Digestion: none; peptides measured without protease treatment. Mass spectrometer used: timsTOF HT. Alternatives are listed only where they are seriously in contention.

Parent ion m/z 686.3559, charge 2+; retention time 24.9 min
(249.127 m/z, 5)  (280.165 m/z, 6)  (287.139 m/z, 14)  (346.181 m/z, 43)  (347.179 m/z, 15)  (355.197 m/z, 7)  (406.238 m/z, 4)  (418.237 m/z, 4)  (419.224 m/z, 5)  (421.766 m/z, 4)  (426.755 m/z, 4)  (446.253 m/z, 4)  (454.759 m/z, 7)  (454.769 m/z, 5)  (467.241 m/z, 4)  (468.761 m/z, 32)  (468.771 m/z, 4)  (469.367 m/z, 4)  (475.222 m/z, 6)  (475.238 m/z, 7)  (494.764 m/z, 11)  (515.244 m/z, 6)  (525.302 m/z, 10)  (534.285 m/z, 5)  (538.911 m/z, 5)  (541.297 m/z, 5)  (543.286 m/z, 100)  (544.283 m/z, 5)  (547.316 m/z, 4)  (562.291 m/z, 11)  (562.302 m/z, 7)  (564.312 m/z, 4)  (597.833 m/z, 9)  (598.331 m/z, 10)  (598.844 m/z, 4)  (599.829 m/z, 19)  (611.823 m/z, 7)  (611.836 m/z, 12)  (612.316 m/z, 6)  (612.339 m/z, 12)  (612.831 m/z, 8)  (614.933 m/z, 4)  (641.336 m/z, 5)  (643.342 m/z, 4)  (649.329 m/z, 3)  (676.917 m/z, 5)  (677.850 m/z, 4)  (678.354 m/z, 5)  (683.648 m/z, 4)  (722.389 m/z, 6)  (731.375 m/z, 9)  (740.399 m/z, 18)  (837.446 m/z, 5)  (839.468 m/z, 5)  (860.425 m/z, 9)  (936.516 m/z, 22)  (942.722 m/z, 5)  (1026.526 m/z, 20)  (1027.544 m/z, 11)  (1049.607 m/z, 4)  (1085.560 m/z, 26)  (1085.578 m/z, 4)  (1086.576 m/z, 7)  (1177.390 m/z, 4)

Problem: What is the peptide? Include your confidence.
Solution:
#1 [+42.0106]-MIPKEQKEPVM (99%)

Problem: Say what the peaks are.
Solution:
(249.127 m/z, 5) [y2]  (280.165 m/z, 6) [none]  (287.139 m/z, 14) [b2]  (346.181 m/z, 43) [y3]  (347.179 m/z, 15) [none]  (355.197 m/z, 7) [PKE internal]  (406.238 m/z, 4) [none]  (418.237 m/z, 4) [none]  (419.224 m/z, 5) [none]  (421.766 m/z, 4) [none]  (426.755 m/z, 4) [none]  (446.253 m/z, 4) [none]  (454.759 m/z, 7) [none]  (454.769 m/z, 5) [none]  (467.241 m/z, 4) [none]  (468.761 m/z, 32) [none]  (468.771 m/z, 4) [none]  (469.367 m/z, 4) [none]  (475.222 m/z, 6) [y4]  (475.238 m/z, 7) [none]  (494.764 m/z, 11) [y8(2+)]  (515.244 m/z, 6) [EQKE internal]  (525.302 m/z, 10) [none]  (534.285 m/z, 5) [y9-18(2+)]  (538.911 m/z, 5) [none]  (541.297 m/z, 5) [none]  (543.286 m/z, 100) [y9(2+)]  (544.283 m/z, 5) [none]  (547.316 m/z, 4) [none]  (562.291 m/z, 11) [b9(2+)]  (562.302 m/z, 7) [none]  (564.312 m/z, 4) [none]  (597.833 m/z, 9) [none]  (598.331 m/z, 10) [none]  (598.844 m/z, 4) [none]  (599.829 m/z, 19) [y10(2+)]  (611.823 m/z, 7) [b10(2+)]  (611.836 m/z, 12) [none]  (612.316 m/z, 6) [none]  (612.339 m/z, 12) [none]  (612.831 m/z, 8) [none]  (614.933 m/z, 4) [none]  (641.336 m/z, 5) [b5]  (643.342 m/z, 4) [none]  (649.329 m/z, 3) [none]  (676.917 m/z, 5) [none]  (677.850 m/z, 4) [parent-17(2+)]  (678.354 m/z, 5) [parent-17(2+) 13C]  (683.648 m/z, 4) [none]  (722.389 m/z, 6) [none]  (731.375 m/z, 9) [y6]  (740.399 m/z, 18) [none]  (837.446 m/z, 5) [none]  (839.468 m/z, 5) [none]  (860.425 m/z, 9) [y7]  (936.516 m/z, 22) [none]  (942.722 m/z, 5) [none]  (1026.526 m/z, 20) [b8]  (1027.544 m/z, 11) [none]  (1049.607 m/z, 4) [none]  (1085.560 m/z, 26) [y9]  (1085.578 m/z, 4) [none]  (1086.576 m/z, 7) [none]  (1177.390 m/z, 4) [none]

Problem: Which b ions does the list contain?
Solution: b2, b5, b8, b9 and b10.